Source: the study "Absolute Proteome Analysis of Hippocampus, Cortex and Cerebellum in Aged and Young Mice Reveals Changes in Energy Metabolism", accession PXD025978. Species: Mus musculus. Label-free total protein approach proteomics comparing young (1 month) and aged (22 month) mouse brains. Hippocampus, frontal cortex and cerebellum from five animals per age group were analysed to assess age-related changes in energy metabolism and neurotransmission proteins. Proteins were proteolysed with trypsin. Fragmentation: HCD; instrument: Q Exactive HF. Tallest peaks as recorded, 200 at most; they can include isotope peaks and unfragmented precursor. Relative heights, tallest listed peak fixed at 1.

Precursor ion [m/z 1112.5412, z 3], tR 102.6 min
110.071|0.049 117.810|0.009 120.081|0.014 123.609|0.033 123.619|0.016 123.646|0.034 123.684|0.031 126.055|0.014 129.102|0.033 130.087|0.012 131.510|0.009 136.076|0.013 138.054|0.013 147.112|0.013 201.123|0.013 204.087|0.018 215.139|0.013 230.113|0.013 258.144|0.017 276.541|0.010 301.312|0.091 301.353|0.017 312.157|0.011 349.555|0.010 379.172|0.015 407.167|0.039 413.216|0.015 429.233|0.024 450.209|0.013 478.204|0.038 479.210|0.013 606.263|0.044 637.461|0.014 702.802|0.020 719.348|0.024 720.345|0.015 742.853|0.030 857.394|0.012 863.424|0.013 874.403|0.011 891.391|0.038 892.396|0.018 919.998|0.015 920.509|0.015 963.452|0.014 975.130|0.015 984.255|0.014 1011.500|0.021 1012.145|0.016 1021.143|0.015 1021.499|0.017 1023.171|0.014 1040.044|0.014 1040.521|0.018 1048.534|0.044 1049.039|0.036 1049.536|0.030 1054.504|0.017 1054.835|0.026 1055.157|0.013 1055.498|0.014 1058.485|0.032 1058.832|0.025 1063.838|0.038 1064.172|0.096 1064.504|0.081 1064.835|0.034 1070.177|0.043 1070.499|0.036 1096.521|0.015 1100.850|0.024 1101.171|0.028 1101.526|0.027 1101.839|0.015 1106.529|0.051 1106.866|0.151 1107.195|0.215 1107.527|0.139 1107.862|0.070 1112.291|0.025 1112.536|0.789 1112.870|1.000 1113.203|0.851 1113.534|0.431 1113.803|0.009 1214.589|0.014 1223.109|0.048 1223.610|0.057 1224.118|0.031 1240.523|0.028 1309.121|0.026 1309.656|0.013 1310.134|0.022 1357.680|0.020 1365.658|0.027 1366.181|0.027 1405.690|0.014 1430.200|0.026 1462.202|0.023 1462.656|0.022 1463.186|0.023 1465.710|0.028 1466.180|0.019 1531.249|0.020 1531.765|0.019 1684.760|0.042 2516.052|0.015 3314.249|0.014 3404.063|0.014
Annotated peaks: y1 147.112, y3 413.216, y15++ 919.998, y20++ 1223.109, y22++ 1309.121, b4 407.167, b4++ 204.087, b5 478.204, b6 606.263, b7 719.348, b9 891.391, b12 1240.523, b26++ 1462.202, y1-H2O 129.102, y1-NH3 130.087, y2-H2O 258.144, y11-H2O 1309.656, y17-NH3++ 1040.044, y20-NH3++ 1214.589, a4 379.172, a5 450.209, precursor-H2O+++ 1106.529, precursor-NH3+++ 1106.866, precursor+++ 1112.536, H immonium 110.071, Y immonium 136.076, b5 isotope 479.210, b7 isotope 720.345, b9 isotope 892.396, precursor-NH3+++ isotope 1107.195, precursor-NH3+++ 2nd isotope 1107.527, precursor-NH3+++ 3rd isotope 1107.862, precursor+++ isotope 1112.870, precursor+++ 2nd isotope 1113.203, precursor+++ 3rd isotope 1113.534, y20++ isotope 1223.610, y20++ 2nd isotope 1224.118
Top hit: (pyro)-QASHAQLGDAYDQEIRELRATLEMVNHEK
Est. probability: 90%
Monoisotopic mass: 3334.6001 Da; Explained intensity: 72%; Backbone bonds with an ion: 9 of 28; Species: Mus musculus; Neutral mass: 3334.602 Da; Order not shown by the fragments: Q1-H4, G8-D9, A10-D12, Q13-E14, I15-N26, H27-E28